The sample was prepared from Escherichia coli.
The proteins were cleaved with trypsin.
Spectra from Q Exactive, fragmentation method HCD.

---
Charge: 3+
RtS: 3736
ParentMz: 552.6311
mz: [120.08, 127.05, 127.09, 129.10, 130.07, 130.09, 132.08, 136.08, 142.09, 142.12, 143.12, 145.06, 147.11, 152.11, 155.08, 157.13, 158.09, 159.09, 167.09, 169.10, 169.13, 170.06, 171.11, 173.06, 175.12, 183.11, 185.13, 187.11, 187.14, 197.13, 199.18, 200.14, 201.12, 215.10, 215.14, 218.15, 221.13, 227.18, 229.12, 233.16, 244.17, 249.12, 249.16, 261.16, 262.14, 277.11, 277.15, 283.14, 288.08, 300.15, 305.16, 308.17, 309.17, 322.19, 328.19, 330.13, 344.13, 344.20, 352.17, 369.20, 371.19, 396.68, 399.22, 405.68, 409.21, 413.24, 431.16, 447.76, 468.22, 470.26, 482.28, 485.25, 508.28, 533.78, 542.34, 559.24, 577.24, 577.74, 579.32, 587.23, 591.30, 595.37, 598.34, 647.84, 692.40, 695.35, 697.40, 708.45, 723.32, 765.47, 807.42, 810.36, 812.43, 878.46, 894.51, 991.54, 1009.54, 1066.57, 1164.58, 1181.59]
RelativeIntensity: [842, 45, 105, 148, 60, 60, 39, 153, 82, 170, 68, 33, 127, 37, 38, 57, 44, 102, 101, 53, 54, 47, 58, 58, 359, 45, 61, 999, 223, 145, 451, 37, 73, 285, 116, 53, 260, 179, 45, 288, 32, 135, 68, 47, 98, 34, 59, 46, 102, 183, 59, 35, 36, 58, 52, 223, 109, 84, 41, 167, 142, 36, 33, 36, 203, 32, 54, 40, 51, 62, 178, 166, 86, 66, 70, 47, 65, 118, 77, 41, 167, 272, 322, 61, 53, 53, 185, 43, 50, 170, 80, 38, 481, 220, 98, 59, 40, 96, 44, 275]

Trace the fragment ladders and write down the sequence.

The 3+ precursor at m/z 552.6311 corresponds to a neutral mass of 1654.871 Da.

Reading the y ions from the C-terminus, with water plus a proton (19.018) as the start:
y1 175.12: +156.10 = R
y2 369.20: +194.08 = H(+57.02)
y3 482.28: +113.08 = L/I
y4 595.37: +113.09 = L/I
y5 708.45: +113.08 = L/I
y6 765.47: +57.02 = G
y7 894.51: +129.04 = E
y8 1009.54: +115.03 = D
y9 1066.57: +57.03 = G
y10 1181.59: +115.02 = D
Mass difference, last y ion to MH+: 474.29 = unidentified residues

Partial sequence: <474.29>DGDEGLLLH(+57.02)R. L is written for L/I.

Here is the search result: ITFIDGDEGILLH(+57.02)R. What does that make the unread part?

ITFI accounts for the 474.29 gap (calc. 474.284).
Total: 1654.868 Da calculated, 1654.871 Da from the precursor.

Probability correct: 90%
Fragment ions:
  120.08 imm(F)
  158.09 y1-NH3
  175.12 y1
  187.14 a2
  197.13 b2-H2O
  215.14 b2
  288.08 internal DGD
  300.15 internal EGI
  344.20 b3-H2O
  352.17 y2-NH3
  369.20 y2
  413.24 internal EGIL
  447.76 y7^2
  482.28 y3
  533.78 y9^2
  591.30 y10^2
  595.37 y4
  647.84 y11^2
  708.45 y5
  765.47 y6
  894.51 y7
  991.54 y8-H2O
  1009.54 y8
  1066.57 y9
  1164.58 y10-NH3
  1181.59 y10